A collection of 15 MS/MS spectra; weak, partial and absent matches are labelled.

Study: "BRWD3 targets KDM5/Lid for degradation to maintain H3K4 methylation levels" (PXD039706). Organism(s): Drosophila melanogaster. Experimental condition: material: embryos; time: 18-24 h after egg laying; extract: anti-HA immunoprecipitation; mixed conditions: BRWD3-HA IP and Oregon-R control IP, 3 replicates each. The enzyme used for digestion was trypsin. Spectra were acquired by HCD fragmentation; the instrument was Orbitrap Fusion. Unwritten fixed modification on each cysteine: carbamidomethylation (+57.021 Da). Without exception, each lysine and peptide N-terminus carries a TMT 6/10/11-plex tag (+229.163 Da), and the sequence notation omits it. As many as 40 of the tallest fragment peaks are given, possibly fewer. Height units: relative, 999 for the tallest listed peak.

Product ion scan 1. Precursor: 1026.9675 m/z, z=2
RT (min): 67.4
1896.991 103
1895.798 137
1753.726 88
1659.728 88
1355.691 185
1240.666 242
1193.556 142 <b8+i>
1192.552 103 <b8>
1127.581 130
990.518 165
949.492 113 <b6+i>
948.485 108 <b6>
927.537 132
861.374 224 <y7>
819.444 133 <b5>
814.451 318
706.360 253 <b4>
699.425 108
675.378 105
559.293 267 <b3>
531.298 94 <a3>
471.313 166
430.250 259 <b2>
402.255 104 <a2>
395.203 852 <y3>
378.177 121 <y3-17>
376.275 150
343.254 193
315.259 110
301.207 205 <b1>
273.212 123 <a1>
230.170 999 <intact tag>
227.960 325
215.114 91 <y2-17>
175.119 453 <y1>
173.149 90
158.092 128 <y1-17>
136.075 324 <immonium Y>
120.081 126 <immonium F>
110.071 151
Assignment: AEEFLEEDSTYDYGR
Confidence: 0.99
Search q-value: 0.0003
Measured neutral mass: 2051.920 Da
Residues whose order the peaks leave open: E7-D8, S9-D12, Y13-G14

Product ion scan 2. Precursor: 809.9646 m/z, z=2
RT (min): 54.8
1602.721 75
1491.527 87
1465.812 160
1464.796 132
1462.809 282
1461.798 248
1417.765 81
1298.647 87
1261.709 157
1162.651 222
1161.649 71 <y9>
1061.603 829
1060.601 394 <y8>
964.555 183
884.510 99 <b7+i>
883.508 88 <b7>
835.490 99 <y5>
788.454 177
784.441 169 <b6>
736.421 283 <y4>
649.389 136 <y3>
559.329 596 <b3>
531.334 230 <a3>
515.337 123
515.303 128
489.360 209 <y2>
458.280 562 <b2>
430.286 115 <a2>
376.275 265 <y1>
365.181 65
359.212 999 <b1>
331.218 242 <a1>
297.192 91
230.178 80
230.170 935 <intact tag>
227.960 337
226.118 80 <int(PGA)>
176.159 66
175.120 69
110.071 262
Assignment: EVTPGAVSCIK
Confidence: 0.99
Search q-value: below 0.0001
Measured neutral mass: 1617.915 Da
Residues whose order the peaks leave open: P4-A6

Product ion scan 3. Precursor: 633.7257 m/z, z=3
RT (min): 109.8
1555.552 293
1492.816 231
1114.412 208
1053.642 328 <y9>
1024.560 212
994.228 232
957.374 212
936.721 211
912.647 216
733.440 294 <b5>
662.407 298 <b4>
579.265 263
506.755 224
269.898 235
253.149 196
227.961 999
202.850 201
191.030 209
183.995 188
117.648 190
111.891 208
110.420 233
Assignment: TLAFAIPIVQLLSQR
Confidence: 0.60
Measured neutral mass: 1898.155 Da

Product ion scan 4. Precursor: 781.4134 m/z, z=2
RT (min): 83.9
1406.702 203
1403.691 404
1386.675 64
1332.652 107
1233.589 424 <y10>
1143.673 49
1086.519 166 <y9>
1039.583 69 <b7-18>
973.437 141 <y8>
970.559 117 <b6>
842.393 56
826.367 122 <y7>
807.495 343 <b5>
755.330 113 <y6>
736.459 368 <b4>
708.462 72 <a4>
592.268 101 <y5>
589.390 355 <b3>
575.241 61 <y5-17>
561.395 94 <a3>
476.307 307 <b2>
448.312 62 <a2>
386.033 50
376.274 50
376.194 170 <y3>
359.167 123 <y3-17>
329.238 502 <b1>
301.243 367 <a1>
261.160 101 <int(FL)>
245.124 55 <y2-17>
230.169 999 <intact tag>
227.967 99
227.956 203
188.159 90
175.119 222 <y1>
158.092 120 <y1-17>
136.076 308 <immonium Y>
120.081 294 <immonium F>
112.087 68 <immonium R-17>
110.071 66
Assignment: VFLFAYSENSR
Confidence: 0.99
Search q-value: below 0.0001
Measured neutral mass: 1560.812 Da
Residues whose order the peaks leave open: S7-E8, N9-S10

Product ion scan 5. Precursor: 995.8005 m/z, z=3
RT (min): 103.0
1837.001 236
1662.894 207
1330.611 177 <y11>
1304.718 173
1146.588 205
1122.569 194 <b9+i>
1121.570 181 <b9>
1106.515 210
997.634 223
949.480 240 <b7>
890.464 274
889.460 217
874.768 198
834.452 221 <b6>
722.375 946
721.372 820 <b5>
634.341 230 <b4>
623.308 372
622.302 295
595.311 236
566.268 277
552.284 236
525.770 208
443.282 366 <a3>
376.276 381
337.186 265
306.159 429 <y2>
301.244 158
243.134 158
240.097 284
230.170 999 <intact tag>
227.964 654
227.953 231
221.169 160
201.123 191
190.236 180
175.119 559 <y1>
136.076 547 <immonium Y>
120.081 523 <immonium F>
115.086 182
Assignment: GPSYSIDTACSSSLYALEQAFSDMR
Confidence: 0.90
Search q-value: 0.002
Measured neutral mass: 2984.380 Da
Residues whose order the peaks leave open: G1-Y4, T8-A9, C10-L14, Y15-D23

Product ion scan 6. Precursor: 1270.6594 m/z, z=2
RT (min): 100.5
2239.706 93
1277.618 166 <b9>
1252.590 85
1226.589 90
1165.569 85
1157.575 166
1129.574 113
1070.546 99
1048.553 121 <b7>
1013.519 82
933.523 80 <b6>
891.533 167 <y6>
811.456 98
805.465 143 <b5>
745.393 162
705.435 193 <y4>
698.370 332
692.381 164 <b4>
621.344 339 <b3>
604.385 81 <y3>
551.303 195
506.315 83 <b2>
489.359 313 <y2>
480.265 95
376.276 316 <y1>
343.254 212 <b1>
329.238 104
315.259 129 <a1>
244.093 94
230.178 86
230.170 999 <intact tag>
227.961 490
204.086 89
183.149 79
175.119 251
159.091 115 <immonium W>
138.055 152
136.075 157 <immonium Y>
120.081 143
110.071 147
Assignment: LYDALQDNDWWSVTDLK
Confidence: 0.99
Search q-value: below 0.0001
Measured neutral mass: 2539.304 Da
Residues whose order the peaks leave open: N8-D9, S12-V13

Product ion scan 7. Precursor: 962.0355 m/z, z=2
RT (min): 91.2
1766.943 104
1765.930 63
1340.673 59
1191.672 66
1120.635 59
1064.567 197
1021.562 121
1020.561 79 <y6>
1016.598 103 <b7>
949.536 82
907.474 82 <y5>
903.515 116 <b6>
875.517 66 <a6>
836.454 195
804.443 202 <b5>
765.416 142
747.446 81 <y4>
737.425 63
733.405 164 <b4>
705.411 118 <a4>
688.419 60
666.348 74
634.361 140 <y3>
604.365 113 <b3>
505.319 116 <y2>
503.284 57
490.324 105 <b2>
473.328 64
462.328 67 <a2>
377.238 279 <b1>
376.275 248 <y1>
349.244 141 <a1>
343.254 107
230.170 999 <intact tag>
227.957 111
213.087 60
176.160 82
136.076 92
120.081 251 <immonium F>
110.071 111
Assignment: FINEAVLCLEEK
Confidence: 0.99
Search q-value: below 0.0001
Measured neutral mass: 1922.056 Da
Residues whose order the peaks leave open: none

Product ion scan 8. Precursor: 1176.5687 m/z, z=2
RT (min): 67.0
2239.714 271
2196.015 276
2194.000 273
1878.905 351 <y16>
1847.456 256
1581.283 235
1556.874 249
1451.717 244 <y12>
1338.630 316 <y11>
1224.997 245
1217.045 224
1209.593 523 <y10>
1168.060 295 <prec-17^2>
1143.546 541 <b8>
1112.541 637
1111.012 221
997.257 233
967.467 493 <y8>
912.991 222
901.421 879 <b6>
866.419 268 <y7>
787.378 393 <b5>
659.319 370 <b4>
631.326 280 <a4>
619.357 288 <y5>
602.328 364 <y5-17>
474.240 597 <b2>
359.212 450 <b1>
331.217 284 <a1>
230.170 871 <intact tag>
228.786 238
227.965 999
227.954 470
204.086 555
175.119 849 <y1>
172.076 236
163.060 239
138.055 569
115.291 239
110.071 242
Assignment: EDGQQNIEIETSCPLFSR
Confidence: 0.99
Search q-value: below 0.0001
Measured neutral mass: 2351.123 Da
Residues whose order the peaks leave open: G3-Q4, I9-E10, S12-C13, P14-S17

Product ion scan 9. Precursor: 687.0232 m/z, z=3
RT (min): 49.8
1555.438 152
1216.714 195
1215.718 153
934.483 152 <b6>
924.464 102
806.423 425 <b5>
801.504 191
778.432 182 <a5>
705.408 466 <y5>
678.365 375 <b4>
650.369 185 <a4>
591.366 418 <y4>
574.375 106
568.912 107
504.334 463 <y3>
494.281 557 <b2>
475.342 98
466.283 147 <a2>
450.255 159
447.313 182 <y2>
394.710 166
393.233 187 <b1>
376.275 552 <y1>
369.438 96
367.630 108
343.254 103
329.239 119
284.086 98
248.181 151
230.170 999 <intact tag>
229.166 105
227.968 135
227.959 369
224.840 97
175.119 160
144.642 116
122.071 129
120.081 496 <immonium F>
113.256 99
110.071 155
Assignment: YTPSQQGDTFNSGAK
Confidence: 0.99
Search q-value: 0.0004
Measured neutral mass: 2058.048 Da
Residues whose order the peaks leave open: P3-S4, G7-F10

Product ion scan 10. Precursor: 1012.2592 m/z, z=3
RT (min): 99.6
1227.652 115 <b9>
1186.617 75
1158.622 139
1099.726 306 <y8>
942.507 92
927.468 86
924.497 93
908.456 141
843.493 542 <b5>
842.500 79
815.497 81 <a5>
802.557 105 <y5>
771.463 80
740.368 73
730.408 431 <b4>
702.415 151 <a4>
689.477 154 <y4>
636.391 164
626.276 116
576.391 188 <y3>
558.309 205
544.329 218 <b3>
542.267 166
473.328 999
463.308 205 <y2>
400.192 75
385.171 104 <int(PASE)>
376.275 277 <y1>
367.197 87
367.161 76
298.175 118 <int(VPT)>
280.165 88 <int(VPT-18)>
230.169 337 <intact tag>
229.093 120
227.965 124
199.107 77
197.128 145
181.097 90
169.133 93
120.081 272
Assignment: NSLWIPASEPVLGENVPTVLLLSK
Confidence: 0.90
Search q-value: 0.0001
Measured neutral mass: 3033.756 Da
Residues whose order the peaks leave open: N1-L3, P6-E9, P10-V16, P17-V19

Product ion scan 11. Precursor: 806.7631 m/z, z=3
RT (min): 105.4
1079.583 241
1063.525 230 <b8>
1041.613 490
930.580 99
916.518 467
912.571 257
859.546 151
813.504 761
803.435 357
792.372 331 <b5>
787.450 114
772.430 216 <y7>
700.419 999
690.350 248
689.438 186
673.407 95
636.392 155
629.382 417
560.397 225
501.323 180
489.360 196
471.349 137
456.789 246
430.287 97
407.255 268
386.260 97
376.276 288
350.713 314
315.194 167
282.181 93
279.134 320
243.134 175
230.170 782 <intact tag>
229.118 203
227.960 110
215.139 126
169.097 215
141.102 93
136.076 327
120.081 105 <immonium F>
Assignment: FEGNDITGIVELEGLLEANR
Confidence: 0.60
Measured neutral mass: 2417.267 Da

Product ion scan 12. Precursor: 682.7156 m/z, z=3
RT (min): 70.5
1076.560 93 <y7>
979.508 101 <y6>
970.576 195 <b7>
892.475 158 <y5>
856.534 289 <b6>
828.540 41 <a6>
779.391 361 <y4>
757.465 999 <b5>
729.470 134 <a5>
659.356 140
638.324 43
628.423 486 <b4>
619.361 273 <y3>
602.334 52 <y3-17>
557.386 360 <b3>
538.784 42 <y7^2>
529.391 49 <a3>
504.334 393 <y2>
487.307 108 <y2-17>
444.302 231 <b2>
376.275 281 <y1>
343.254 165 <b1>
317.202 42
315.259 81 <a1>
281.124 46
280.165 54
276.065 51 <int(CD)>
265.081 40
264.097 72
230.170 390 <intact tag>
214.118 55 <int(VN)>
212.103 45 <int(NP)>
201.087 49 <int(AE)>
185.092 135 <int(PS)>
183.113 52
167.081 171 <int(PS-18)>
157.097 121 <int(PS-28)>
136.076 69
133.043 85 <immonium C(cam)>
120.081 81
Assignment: ITLAEVNPSLCDQK
Confidence: 0.99
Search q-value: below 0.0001
Measured neutral mass: 2045.125 Da
Residues whose order the peaks leave open: none

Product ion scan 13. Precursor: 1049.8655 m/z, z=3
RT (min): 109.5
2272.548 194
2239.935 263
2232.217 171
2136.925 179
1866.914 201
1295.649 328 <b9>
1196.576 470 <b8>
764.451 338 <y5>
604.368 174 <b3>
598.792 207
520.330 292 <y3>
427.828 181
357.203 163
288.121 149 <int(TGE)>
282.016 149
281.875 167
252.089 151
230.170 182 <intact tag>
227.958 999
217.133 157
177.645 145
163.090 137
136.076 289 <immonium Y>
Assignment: FNLYQDDAVTGEAAGIAMGMVMLGSK
Confidence: 0.60
Measured neutral mass: 3146.575 Da

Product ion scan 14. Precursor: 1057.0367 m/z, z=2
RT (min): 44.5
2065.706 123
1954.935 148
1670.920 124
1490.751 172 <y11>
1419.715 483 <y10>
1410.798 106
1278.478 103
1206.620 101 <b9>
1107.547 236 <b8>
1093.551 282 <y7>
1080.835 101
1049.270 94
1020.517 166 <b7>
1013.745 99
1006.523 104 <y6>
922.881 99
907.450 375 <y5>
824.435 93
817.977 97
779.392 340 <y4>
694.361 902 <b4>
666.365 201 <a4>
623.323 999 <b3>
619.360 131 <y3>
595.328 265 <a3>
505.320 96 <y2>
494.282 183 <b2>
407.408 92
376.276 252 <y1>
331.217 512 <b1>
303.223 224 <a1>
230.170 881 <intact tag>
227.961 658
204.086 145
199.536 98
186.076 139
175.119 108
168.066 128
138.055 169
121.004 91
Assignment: TYEAPTQSVQCNEK
Confidence: 0.99
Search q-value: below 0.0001
Measured neutral mass: 2112.059 Da
Residues whose order the peaks leave open: P5-Q7

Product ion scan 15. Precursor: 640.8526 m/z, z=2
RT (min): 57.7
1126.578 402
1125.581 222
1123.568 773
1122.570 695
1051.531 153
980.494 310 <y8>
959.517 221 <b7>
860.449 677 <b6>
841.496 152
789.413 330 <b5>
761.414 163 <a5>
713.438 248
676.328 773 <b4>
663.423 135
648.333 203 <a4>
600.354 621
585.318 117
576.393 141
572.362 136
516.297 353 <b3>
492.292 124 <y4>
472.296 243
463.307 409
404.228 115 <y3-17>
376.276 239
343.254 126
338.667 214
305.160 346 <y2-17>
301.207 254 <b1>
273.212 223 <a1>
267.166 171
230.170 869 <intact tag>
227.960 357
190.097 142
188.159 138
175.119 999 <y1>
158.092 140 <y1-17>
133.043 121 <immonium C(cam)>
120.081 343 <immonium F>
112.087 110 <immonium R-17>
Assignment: ATNCIAVFR
Confidence: 0.99
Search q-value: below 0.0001
Measured neutral mass: 1279.691 Da
Residues whose order the peaks leave open: T2-N3